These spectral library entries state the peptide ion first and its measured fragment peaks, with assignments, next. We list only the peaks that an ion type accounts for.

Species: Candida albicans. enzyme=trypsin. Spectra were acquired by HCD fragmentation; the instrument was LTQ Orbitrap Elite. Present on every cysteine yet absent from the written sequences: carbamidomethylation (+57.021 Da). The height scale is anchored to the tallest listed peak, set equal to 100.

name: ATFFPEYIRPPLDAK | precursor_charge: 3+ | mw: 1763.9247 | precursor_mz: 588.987
1298.717 <7%> y11
1201.669 <5%> y10
1072.623 <7%> y9
796.470 <6%> y7
723.397 <7%> y12²⁺
659.355 <5%> internal PEYIR
649.862 <27%> y11²⁺
640.373 <11%> y6
390.168 <5%> internal PEY
302.151 <13%> b3-H2O
249.124 <4%> internal TF
227.104 <11%> internal PE
221.130 <9%> internal TF-CO
219.152 <5%> y2 13C
218.151 <21%> y2
201.125 <6%> y2-NH3
199.109 <11%> internal PE-CO
173.093 <24%> b2
155.082 <5%> b2-H2O
147.114 <18%> y1
145.098 <23%> a2
136.076 <7%> immonium Y
130.087 <11%> y1-NH3
129.103 <20%> y1-H2O
120.082 <100%> immonium F
102.056 <7%> immonium E
Confidence in the match: 0.99

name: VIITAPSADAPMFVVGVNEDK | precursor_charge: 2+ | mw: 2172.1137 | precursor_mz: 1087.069
1675.817 <73%> y16
1658.767 <10%> y16-NH3
1578.735 <9%> y15
1420.681 <27%> y13
1306.655 <21%> y12 13C
1305.642 <17%> y12
1234.620 <46%> y11
1006.516 <12%> y9
859.455 <15%> y8
838.902 <13%> y16²⁺ 13C
838.404 <10%> y16²⁺
760.389 <30%> y7
661.319 <55%> y6
505.227 <27%> y4
498.332 <9%> b5
480.322 <18%> b5-H2O
475.242 <12%> internal PMFV
442.198 <22%> internal PSADA
427.293 <13%> b4
409.284 <30%> b4-H2O
376.171 <13%> internal PMF
371.158 <24%> internal PSAD
326.245 <15%> b3
227.177 <9%> internal II
215.140 <16%> internal IT
213.161 <100%> b2
197.130 <24%> internal IT-H2O
185.166 <55%> a2
185.093 <10%> internal PS
173.093 <10%> internal TA
167.082 <8%> internal PS-H2O
157.098 <9%> internal VG
147.114 <14%> y1
129.103 <20%> y1-H2O
120.081 <18%> immonium F
Confidence in the match: 0.99